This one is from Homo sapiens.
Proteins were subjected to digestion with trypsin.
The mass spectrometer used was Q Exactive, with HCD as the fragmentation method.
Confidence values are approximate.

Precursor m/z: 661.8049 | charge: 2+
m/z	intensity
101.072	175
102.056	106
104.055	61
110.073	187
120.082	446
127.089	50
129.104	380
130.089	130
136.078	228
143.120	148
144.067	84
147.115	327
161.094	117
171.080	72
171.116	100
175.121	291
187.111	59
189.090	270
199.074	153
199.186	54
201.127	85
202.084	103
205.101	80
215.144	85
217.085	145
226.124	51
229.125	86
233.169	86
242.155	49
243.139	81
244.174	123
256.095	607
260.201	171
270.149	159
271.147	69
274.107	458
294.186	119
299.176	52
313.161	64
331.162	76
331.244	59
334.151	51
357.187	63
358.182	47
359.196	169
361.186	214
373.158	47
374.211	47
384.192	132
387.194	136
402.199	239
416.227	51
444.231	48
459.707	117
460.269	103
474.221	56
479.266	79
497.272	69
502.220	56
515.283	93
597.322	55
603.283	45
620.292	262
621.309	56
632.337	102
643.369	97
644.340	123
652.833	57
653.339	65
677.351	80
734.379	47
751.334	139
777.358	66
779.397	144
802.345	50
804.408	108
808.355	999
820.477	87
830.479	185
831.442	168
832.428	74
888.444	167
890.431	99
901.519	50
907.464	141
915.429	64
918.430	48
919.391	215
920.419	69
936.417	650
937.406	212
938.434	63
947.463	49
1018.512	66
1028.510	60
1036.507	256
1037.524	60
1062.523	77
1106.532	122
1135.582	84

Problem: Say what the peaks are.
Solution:
| m/z | ion |
|---|---|
| 101.072 | immonium Q |
| 102.056 | immonium E |
| 104.055 | immonium M |
| 175.121 | y1 |
| 189.090 | a2 |
| 199.074 | b2-H2O |
| 217.085 | b2 |
| 256.095 | b3-H2O |
| 274.107 | b3 |
| 299.176 | internal GLQ |
| 359.196 | a4 |
| 361.186 | y3 |
| 387.194 | b4 |
| 459.707 | y8-H2O 2+ |
| 620.292 | y5 |
| 751.334 | y6 |
| 808.355 | y7 |
| 919.391 | y8-NH3 |
| 936.417 | y8 |
| 1106.532 | y10 |

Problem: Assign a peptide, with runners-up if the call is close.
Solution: DTGLQGMC(+57.02)VGER
Match probability: 99%
Alternatives: none in contention

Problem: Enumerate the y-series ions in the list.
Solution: y1, y3, y5, y6, y7, y8 and y10.

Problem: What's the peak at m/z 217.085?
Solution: The ion b2 accounts for m/z 217.085: the first 2 residues (DT), charge 1+.